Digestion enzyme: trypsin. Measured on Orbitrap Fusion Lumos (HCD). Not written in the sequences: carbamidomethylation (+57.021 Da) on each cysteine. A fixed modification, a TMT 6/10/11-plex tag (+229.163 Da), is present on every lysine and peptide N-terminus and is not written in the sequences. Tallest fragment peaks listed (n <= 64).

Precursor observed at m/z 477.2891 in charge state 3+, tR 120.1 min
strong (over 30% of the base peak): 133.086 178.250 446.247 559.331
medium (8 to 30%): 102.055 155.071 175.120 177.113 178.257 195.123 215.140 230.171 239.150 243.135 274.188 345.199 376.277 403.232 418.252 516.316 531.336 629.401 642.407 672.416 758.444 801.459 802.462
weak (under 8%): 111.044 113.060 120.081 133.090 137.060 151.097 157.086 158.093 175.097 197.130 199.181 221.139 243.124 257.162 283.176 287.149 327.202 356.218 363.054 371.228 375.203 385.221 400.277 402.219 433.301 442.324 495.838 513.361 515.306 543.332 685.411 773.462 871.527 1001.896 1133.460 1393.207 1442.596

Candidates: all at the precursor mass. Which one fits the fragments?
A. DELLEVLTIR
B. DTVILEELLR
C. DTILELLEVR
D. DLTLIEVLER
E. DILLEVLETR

Candidate C: DTILELLEVR.

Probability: 99%
Annotated peaks: [(102.055, "Imm-E"), (158.093, "y1-NH3"), (175.120, "y1"), (230.171, "intact tag"), (257.162, "y2-NH3"), (274.188, "y2"), (345.199, "b1"), (356.218, "int(ILE)"), (385.221, "y3-H2O"), (403.232, "y3"), (418.252, "a2"), (446.247, "b2"), (516.316, "y4"), (531.336, "a3"), (543.332, "y9++"), (559.331, "b3"), (629.401, "y5"), (672.416, "b4"), (758.444, "y6"), (773.462, "a5"), (801.459, "b5"), (871.527, "y7")]